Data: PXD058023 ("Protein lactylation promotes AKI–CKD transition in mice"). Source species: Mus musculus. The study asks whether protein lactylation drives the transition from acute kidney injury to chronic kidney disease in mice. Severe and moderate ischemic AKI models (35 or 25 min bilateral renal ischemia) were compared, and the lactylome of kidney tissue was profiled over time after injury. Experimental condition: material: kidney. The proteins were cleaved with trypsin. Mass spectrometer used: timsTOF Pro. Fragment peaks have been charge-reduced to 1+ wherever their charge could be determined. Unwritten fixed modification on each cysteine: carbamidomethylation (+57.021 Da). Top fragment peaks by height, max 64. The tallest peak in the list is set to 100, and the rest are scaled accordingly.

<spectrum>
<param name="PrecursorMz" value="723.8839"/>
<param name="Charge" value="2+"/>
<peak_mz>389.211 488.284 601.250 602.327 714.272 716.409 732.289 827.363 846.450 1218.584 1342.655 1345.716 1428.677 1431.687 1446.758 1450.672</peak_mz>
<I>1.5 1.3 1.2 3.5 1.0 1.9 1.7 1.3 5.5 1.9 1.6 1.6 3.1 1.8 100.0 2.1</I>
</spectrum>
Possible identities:
* THLEK(+86.04)EIATYR | 35%
Observed mass: 1445.753 Da
Annotation: y10 (1345.716), prec (1446.758)